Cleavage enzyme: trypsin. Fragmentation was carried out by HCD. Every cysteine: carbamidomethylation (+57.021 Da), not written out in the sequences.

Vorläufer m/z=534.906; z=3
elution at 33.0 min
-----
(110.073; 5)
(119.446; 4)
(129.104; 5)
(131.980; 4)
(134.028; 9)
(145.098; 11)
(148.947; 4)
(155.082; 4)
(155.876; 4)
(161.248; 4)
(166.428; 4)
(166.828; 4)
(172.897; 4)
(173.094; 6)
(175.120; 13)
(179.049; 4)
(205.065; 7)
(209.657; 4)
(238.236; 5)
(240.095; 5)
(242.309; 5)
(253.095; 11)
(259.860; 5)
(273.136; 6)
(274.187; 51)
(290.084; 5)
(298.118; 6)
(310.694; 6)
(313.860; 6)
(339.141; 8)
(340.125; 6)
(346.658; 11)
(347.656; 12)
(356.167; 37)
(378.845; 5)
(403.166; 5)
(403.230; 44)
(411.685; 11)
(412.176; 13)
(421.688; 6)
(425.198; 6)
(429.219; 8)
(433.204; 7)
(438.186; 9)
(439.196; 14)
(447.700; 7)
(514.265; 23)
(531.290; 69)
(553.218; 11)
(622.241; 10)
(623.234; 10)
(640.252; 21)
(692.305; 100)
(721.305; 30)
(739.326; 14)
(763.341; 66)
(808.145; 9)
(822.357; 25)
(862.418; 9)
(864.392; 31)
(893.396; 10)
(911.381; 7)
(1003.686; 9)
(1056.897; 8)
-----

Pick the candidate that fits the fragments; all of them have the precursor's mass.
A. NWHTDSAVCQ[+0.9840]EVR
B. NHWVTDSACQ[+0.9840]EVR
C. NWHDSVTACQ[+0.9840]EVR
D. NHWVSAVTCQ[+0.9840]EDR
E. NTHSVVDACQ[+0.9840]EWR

NWHDSVTACQ[+0.9840]EVR, choice C. Looking at matched b and y ions, we get 7 for A, 7 for B, 11 for C, 2 for D and 1 for E.

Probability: 0.99
Ions assigned: 175.120 y1, 274.187 y2, 403.230 y3, 692.305 y5, 346.658 y5++, 763.341 y6, 864.392 y7, 438.186 b3, 553.218 b4, 640.252 b5, 739.326 b6, 514.265 y4-H2O, 622.241 b5-H2O, 721.305 b6-H2O, 822.357 b7-H2O, 411.685 b7-H2O++, 412.176 b7-NH3++, 893.396 b8-H2O, 273.136 a2, 145.098 internal-TA-CO, 155.082 internal-TA-H2O, 173.094 internal-TA, 253.095 internal-HD, 290.084 internal-CQ[+0.9840], 340.125 internal-HDS, 439.196 internal-HDSV, 110.073 imm H